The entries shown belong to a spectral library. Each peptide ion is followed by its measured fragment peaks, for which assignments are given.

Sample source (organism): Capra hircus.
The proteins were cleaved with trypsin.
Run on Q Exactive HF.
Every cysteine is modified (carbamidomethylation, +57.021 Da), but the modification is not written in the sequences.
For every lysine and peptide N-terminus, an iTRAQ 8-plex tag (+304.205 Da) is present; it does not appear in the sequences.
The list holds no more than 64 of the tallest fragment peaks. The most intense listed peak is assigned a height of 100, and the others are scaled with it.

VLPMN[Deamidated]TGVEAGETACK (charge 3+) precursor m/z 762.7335
101.071 8
102.055 20 imm. E
110.071 15
129.102 17
136.076 7
139.086 15
141.093 22
143.109 7
145.100 43
147.109 23
149.117 16
152.420 6
157.098 13
159.104 8
163.112 13
171.076 6
171.177 9
171.253 9
171.380 8
173.093 9
183.076 7
201.182 40
203.184 34
205.190 17
219.192 30
221.194 22
223.200 7
227.434 28
270.111 6
305.209 28 tag ion
306.174 8 y2(2+)
307.710 8
323.220 10
344.128 7 internal PMN[Deamidated]
376.283 9 a1
403.278 7
404.277 88 b1
408.253 7
436.249 25
451.315 44 y1
484.187 8
489.365 8 a2
517.362 100 b2
573.272 9
611.343 38 y2
633.377 8
651.419 9
682.381 16 y3
745.454 16 b4
783.429 15 y4
860.473 10 b5
961.529 9 b6
969.493 9 y6
1018.546 28 b7
1019.576 8
1046.681 16
1177.733 8
1878.867 6
Confidence: 99%

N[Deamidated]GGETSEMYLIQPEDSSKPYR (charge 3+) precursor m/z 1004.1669
101.071 16 imm. Q
102.055 16 imm. E
104.053 39 imm. M
104.694 8
107.940 8
110.072 11
136.076 100 imm. Y
141.104 11
165.118 14
165.278 8
165.357 9
175.119 16 y1
201.183 25
203.185 19
205.191 8
217.678 10
219.194 19
221.196 9
227.427 23
276.216 8
300.116 9
305.210 28 tag ion
382.691 13
386.860 8
408.195 27 internal MYL
417.196 13
418.210 10 y3-NH3
420.236 65 b1
435.236 18 y3
481.721 14
482.223 21
521.299 15 y6(2+)
663.328 18 b4
691.865 11 y9(2+)
692.363 13 y9(2+)+i
764.370 28 b5
823.417 10
833.393 23 b6-H2O
851.399 17 b6
980.436 78 b7
1041.595 22 y6
1111.486 47 b8
1235.362 9
1247.574 11
1274.544 18 b9
1275.568 19
1365.687 10 y9-NH3
1382.723 58 y9
1387.658 10 b10
1493.736 13 y10-NH3
1494.734 14 y10-NH3+i
1511.788 16
1623.836 10 y11
2886.131 13
Confidence: 99%

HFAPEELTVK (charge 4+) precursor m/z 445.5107
101.071 3
102.055 25 imm. E
110.071 26 imm. H
129.102 10
130.086 7
141.093 7
141.103 9 internal AP-CO
143.109 6
145.101 15
147.109 18
152.106 3
153.108 16
155.118 3
159.104 3
163.111 5
165.119 5
169.097 6 internal AP
173.129 23
197.129 6
199.108 17 internal PE-CO
201.182 28
203.184 20
205.191 7
207.639 8
215.122 6
219.193 28
221.194 14
221.638 36 b1(2+)
223.202 3
225.124 5
227.103 47 internal PE
259.092 7 internal EE
275.695 4 y2(2+)
281.175 5
295.172 46 b2(2+)
298.141 5 internal APE
305.210 15 tag ion
308.159 3
316.692 3
326.173 3
328.152 6
330.690 62 b3(2+)
356.145 61 internal PEE
379.214 7 b4(2+)
379.720 3
414.272 19 a1
427.184 4
429.740 9
442.268 69 b1
443.739 30 b5(2+)
450.314 3
451.315 100 y1
469.232 5
494.262 5
508.261 18 b6(2+)
550.385 25 y2
551.382 4
561.339 16 a2
589.337 44 b2
632.382 10 a3
651.433 4 y3
660.374 77 b3
886.471 6 b5
1015.516 12 b6
Confidence: 99%